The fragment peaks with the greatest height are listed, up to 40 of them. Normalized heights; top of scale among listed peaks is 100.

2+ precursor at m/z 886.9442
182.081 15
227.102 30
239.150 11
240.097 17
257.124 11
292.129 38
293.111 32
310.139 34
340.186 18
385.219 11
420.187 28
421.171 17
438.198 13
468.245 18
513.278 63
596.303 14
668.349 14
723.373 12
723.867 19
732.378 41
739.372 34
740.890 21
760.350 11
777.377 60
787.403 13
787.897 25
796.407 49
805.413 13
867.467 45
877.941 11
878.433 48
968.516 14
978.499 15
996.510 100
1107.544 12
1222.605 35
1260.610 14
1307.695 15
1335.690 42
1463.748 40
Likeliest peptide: VREQPEKEPELQQY (confidence 0.99)
Mods: none | Monoisotopic mass: 1771.8741 Da | Bonds covered: 9 of 13 | Source protein: Eukaryotic translation initiation factor 3 subunit A (EIF3A, Q14152) | Protein positions: 414-427 | Neutral mass: 1771.874 Da
Fragment matches:
| m/z | ion |
|---|---|
| 182.08 | y1 |
| 227.10 | int(PE) |
| 239.15 | b2-NH3 |
| 257.12 | int(QQ) |
| 292.13 | y2-H2O |
| 293.11 | y2-NH3 |
| 310.14 | y2 |
| 340.19 | int(PEL) |
| 385.22 | b3 |
| 420.19 | y3-H2O |
| 421.17 | y3-NH3 |
| 438.20 | y3 |
| 468.25 | int(PELQ) |
| 513.28 | b4 |
| 596.30 | int(PELQQ) |
| 668.35 | b11++ |
| 723.37 | b12-H2O++ |
| 723.87 | b12-NH3++ |
| 732.38 | b12++ |
| 739.37 | b6 |
| 760.35 | y6-NH3 |
| 777.38 | y6 |
| 787.40 | b13-H2O++ |
| 787.90 | b13-NH3++ |
| 796.41 | b13++ |
| 867.47 | b7 |
| 877.94 | prec-H2O++ |
| 878.43 | prec-NH3++ |
| 968.52 | a8 |
| 978.50 | b8-H2O |
| 996.51 | b8 |
| 1222.61 | b10 |
| 1260.61 | y10 |
| 1307.70 | a11 |
| 1335.69 | b11 |
| 1463.75 | b12 |

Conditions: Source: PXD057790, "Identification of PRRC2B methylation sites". The origin of the sample is Homo sapiens. Sample conditions: strain: HEK 293T; extract: chymotrypsin digest. The digesting enzyme was chymotrypsin. Instrument: Q Exactive, HCD.